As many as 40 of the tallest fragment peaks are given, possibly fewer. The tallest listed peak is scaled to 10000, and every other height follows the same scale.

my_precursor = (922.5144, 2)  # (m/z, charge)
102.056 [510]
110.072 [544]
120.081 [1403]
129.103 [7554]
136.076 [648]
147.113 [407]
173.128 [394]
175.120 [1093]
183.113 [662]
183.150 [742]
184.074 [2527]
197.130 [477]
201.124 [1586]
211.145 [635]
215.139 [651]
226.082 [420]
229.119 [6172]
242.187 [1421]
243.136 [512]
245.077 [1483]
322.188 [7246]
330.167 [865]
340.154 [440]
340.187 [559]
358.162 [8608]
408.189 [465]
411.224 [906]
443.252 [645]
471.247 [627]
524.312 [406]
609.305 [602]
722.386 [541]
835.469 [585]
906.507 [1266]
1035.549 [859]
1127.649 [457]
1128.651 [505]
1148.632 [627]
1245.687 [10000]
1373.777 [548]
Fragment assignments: 175.120 [y1]; 322.188 [y2]; 609.305 [y5]; 722.386 [y6]; 835.469 [y7]; 906.507 [y8]; 1035.549 [y9]; 1148.632 [y10]; 1245.687 [y11]; 1373.777 [y12]; 229.119 [b2]; 358.162 [b3]; 471.247 [b4]; 340.154 [b3-H2O]; 201.124 [a2]; 330.167 [a3]; 443.252 [a4]; 183.150 [internal PL-CO]; 197.130 [internal LT-H2O]; 211.145 [internal PL]; 215.139 [internal LT]; 242.187 [internal LK]; 243.136 [internal EL]; 245.077 [internal DE]; 340.187 [internal PLE]; 411.224 [internal PLEA]; 524.312 [internal PLEAL]; 102.056 [imm(E)]; 120.081 [imm(F)]
Peptide: LDELKPLEALLTADFR
Confidence in the match: secure, 99%
Mods: none
Chemical formula: C84H138N20O26
Share of listed intensity explained: 78%
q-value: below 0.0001
Protein: glutamate--tRNA ligase (NCU08894, Q1K698)
Location: 3-18
Taxon: Neurospora crassa

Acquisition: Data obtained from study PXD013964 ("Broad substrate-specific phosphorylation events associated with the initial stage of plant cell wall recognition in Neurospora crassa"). The biological material was derived from Neurospora crassa. Sample details: strain: FGSC 2489; genotype: wild type; medium: Vogel's salts, pre-grown on 2% sucrose; treatment: cellobiose; dose: 0.5%; time: 2 minute. Enzymatic digestion was performed using trypsin. Run on Q Exactive.